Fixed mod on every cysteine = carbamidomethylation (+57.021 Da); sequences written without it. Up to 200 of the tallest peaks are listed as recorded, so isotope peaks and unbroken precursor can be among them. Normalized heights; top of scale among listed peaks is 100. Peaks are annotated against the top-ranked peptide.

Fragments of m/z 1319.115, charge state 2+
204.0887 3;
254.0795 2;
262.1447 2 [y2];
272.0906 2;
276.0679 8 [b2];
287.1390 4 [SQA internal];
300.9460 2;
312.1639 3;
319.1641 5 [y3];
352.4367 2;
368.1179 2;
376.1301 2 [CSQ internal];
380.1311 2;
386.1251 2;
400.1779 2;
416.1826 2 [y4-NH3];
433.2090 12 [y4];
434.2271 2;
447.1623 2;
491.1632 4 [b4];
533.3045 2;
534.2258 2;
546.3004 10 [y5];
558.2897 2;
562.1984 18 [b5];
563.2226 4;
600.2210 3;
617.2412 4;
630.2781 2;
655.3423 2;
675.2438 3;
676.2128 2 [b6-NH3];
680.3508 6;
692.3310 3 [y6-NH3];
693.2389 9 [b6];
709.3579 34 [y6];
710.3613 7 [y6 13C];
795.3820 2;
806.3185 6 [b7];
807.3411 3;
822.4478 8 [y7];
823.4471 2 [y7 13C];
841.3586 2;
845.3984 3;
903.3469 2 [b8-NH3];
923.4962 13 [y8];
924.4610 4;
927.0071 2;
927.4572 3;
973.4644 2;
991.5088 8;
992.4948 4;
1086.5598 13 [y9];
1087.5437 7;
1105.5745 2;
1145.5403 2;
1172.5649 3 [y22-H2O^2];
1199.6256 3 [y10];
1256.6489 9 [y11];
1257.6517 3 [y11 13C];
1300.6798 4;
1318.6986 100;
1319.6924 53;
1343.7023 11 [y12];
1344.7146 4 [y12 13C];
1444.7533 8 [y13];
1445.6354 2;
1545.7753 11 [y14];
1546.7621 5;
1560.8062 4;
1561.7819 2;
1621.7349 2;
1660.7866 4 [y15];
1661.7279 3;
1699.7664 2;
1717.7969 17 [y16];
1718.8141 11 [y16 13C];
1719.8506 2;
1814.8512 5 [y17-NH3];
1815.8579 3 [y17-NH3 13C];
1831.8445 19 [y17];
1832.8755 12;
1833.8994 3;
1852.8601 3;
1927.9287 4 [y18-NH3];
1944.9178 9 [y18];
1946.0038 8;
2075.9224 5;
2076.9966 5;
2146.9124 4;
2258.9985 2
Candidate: DCSQAMLNGDTTSGLYTIYLNGDK
Match probability: 99%
Modifications: only the fixed ones | Theoretical neutral mass: 2636.1734 Da | Share of listed intensity explained: 47% | Bond coverage: 20 of 23 | Residues whose order the peaks leave open: D1-C2, S3-Q4, D23-K24

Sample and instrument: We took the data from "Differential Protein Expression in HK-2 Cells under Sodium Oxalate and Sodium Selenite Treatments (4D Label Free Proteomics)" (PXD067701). Sample origin: Homo sapiens. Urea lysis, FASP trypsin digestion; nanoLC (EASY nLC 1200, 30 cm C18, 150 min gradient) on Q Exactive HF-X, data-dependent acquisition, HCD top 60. The sample: strain: HK-2; material: cells. The protein sample was treated with trypsin for digestion. Dissociation method: HCD.